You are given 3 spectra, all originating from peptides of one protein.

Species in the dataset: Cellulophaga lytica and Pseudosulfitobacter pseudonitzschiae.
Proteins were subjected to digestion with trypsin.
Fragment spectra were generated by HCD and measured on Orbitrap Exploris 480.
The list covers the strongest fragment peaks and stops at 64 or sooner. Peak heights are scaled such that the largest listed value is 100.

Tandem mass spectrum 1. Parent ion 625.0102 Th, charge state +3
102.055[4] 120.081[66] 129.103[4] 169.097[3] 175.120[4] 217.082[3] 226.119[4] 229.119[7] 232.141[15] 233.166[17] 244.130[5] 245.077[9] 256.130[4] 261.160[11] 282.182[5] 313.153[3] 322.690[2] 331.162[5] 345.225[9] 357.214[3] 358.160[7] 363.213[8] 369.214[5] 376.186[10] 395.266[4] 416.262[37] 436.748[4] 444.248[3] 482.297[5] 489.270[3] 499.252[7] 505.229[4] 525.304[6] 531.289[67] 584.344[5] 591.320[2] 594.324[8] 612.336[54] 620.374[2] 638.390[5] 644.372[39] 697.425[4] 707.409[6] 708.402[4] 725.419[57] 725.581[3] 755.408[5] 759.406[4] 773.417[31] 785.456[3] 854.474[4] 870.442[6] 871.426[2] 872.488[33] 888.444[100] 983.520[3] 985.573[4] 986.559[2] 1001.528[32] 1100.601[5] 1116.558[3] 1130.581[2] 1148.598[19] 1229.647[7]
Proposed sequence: DKSPAIIFIDEIDAIGR (0.99)
Fragment ions: 888.444 y8; 531.289 y5; 120.081 Imm-F; 725.419 b7; 612.336 b6; 644.372 y6; 416.262 y4; 872.488 b8; 1001.528 y9; 773.417 y7; 1148.598 y10; 233.166 int(IF-CO); 232.141 y2; 261.160 int(IF); 376.186 int(FID); 245.077 int(DE); 345.225 y3; 363.213 b7^2+; 594.324 b6-H2O; 499.252 b5; 229.119 int(ID); 358.160 int(IDE); 1229.647 b11; 707.409 b7-H2O; 584.344 a6; 244.130 b2; 282.182 int(PAI); 1100.601 b10; 755.408 y7-H2O; 331.162 b3; 369.214 int(SPAI); 175.120 y1; 985.573 b9; 256.130 int(SPA); 395.266 int(PAII); 226.119 b2-H2O; 697.425 a7; 854.474 b8-H2O; 505.229 int(FIDE); 436.748 b8^2+; 102.055 Imm-E; 489.270 int(IFID); 983.520 y9-H2O; 217.082 int(DE-CO); 313.153 b3-H2O; 169.097 int(PA); 322.690 y6^2+; 1130.581 y10-H2O

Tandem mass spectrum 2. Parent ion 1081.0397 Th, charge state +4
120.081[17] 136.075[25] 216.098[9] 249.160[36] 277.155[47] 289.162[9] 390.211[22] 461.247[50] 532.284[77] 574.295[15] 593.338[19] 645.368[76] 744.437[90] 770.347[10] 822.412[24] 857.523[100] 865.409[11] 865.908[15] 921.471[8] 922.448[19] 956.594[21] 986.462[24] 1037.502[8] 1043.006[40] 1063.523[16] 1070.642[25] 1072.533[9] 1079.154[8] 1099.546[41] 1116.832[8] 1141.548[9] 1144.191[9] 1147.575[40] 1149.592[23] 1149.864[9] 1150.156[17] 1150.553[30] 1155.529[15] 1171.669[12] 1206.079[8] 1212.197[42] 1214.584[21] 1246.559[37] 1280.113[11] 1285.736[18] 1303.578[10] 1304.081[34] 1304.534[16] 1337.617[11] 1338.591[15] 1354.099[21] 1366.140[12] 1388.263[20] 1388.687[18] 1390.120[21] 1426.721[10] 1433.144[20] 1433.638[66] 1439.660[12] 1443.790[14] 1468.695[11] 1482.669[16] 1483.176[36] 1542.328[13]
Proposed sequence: GKNNVTGSNDERENTLNQLLTEMDGFGTNTNVIVLAATNR (0.99)
Fragment ions: 857.523 y8; 744.437 y7; 532.284 y5; 645.368 y6; 461.247 y4; 1099.546 b20^2+; 1043.006 b19^2+; 1150.553 y31^3+; 1070.642 y10; 986.462 b18^2+; 390.211 y3; 956.594 y9; 1214.584 b22^2+; 1285.736 y12; 120.081 Imm-F; 1155.529 b32^3+; 865.908 b16^2+ M+1; 1443.790 y14; 1171.669 y11; 1366.140 b25^2+; 1439.660 b26^2+; 865.409 b16^2+; 1337.617 b24^2+; 1280.113 b23^2+; 216.098 int(NT); 1141.548 b21-NH3^2+; 289.162 y2; 1206.079 b22-NH3^2+

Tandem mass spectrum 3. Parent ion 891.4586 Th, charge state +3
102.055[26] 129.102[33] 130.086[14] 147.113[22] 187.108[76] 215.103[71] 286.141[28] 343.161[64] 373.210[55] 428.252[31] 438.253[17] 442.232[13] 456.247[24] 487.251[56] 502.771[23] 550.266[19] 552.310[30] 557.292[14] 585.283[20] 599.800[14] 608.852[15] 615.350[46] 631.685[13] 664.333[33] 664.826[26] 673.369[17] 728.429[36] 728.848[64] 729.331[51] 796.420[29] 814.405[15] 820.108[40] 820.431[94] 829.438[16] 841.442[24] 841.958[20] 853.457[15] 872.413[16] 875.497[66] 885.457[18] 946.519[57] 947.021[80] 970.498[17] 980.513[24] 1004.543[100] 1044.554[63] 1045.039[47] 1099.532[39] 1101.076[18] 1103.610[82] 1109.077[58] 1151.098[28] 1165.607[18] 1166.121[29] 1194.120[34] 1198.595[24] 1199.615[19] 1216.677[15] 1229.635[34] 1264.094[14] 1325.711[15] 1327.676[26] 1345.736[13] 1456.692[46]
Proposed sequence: DVAGLEGAKEEVEEIVEFLKNPEK (0.99)
Fragment ions: 1004.543 y8; 1103.610 y9; 187.108 y3^2+; 215.103 b2; 875.497 y7; 728.848 b14^2+; 343.161 b4; 1044.554 y18^2+; 1109.077 y19^2+; 487.251 y4; 373.210 y3; 1456.692 b14; 615.350 y5; 1099.532 b11; 728.429 y6; 1229.635 y22^2+; 1194.120 y21^2+; 129.102 y1-H2O; 664.333 b13^2+; 428.252 a5; 552.310 y9^2+; 796.420 y21^3+; 286.141 b3; 102.055 Imm-E; 980.513 y16^2+; 841.442 b9; 1198.595 b12; 456.247 b5; 502.771 y8^2+; 147.113 y1; 585.283 b6; 550.266 b11^2+; 1165.607 y20^2+; 885.457 parent-H2O^3+; 970.498 b10; 673.369 y11^2+; 438.253 y7^2+; 1216.677 y10; 608.852 y10^2+; 130.086 y1-NH3; 557.292 a6; 599.800 b12^2+; 1345.736 y11

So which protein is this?
ATP-dependent zinc metalloprotease FtsH (ftsH, F0RAL5, Cellulophaga lytica).

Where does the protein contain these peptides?
DVAGLEGAKEEVEEIVEFLKNPEK (197-220), DKSPAIIFIDEIDAIGR (286-302), GKNNVTGSNDERENTLNQLLTEMDGFGTNTNVIVLAATNR (305-344).

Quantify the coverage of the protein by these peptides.
They cover 12% of the protein, 81 of its 660 residues.